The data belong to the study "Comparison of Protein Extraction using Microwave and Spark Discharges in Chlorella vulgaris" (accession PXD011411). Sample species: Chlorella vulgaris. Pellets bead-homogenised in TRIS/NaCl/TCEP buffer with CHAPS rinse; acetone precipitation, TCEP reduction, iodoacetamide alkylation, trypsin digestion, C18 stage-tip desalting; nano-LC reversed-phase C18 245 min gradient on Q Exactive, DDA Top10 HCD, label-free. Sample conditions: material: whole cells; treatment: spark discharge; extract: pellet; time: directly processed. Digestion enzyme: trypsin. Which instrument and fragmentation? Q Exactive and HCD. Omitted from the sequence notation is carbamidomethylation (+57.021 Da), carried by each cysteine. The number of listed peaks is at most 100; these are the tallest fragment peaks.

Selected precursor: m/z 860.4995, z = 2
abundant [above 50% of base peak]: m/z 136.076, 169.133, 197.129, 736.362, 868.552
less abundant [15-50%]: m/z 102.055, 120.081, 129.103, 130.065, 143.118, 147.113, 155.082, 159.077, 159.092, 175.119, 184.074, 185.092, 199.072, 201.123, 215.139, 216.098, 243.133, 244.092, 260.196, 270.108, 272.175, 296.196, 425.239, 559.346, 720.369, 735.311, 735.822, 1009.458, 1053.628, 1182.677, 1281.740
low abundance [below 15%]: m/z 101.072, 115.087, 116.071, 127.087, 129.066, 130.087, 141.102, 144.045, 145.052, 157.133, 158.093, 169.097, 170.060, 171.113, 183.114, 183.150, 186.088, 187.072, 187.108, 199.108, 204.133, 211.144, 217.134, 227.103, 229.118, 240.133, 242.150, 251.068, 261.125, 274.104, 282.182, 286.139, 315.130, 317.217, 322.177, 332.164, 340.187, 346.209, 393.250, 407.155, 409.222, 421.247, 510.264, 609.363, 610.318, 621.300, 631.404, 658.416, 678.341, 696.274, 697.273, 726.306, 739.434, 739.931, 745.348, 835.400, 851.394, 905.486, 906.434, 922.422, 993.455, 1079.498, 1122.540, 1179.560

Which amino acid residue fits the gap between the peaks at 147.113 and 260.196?
Delta = 113.083; match: leucine or isoleucine (L/I) (residue mass 113.084).

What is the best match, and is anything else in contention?
ELPVVEGQPLVGLELK
Estimated confidence: 99%
Alternatives: none

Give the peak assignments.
{"147.113": "y1", "260.196": "y2", "559.346": "y5", "658.416": "y6", "868.552": "y8", "1053.628": "y10", "1182.677": "y11", "1281.740": "y12", "739.434": "y14²⁺", "243.133": "b2", "340.187": "b3", "129.103": "y1-H2O", "130.087": "y1-NH3", "322.177": "b3-H2O", "421.247": "b4-H2O", "102.055": "a1", "215.139": "a2", "286.139": "VEG internal", "296.196": "PVV internal", "315.130": "EGQ internal", "425.239": "PVVE internal", "609.363": "PLVGLE internal", "610.318": "PVVEGQ internal", "101.072": "imm(Q)"}